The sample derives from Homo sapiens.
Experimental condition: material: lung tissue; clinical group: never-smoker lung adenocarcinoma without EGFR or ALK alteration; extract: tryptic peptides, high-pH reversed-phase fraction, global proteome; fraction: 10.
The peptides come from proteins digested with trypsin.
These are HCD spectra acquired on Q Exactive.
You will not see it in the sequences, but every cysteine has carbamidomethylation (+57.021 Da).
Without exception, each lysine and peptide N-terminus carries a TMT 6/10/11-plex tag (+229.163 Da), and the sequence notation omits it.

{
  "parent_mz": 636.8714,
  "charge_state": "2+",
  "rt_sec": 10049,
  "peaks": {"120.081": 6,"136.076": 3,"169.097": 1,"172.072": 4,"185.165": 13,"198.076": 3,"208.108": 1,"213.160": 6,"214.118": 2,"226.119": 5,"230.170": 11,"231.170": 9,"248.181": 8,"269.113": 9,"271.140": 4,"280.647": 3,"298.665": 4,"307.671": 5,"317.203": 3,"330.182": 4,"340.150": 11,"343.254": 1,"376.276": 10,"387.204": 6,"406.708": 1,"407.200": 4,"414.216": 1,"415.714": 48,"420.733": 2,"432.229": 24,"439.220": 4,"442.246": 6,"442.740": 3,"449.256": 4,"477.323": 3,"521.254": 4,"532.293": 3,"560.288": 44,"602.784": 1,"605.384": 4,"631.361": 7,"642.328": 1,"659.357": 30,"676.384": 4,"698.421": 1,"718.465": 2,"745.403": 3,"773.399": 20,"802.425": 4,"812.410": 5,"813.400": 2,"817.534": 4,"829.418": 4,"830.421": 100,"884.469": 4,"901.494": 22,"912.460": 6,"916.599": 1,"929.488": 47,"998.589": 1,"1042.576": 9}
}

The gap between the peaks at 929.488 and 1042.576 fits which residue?
The gap amounts to 113.088; the matching residue is leucine or isoleucine (L/I) at residue mass 113.084.

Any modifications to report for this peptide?
No, there is none to report.

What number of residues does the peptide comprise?
Residues: 10.

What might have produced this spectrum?
* SDQVNGVLVL - 99%

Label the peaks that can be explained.
int(NG) (172.072) | y2-H2O (213.160) | int(VN) (214.118) | intact tag (230.170) | y2 (231.170) | int(VNG) (271.140) | b1 (317.203) | b2-H2O (414.216) | b2 (432.229) | a3 (532.293) | b3 (560.288) | a4 (631.361) | b4-NH3 (642.328) | b4 (659.357) | a5 (745.403) | b5 (773.399) | a6 (802.425) | b6-H2O (812.410) | b6-NH3 (813.400) | b6 (830.421) | a7 (901.494) | b7-NH3 (912.460) | b7 (929.488) | b8 (1042.576)

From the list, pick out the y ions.
y2.